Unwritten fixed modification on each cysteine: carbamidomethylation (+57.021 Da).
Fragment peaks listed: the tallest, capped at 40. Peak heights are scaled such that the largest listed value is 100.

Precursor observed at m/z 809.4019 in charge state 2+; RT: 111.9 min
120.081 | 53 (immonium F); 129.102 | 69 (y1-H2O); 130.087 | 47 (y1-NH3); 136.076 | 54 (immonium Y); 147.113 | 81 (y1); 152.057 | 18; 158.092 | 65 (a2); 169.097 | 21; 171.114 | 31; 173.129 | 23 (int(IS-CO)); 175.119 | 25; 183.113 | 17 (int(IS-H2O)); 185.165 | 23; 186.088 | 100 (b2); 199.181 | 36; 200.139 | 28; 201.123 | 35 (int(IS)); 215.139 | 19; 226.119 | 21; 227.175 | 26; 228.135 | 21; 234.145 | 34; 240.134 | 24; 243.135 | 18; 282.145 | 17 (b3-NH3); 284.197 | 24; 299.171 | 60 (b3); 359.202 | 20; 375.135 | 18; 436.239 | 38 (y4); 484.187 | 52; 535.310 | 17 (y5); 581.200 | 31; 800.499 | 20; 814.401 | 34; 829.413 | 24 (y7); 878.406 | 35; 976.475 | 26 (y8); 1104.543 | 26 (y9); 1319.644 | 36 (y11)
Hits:
1. NAISQQFYMVTSTK: near certain
Mods: none
Explained intensity: 58%
Organism: Caenorhabditis elegans
Precursor neutral mass: 1616.789 Da

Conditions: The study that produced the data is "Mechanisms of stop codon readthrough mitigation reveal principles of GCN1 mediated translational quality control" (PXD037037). Species listed for the study: Caenorhabditis elegans and Homo sapiens. The peptides result from digestion with trypsin. The spectra come from Q Exactive HF, and fragmentation was by HCD.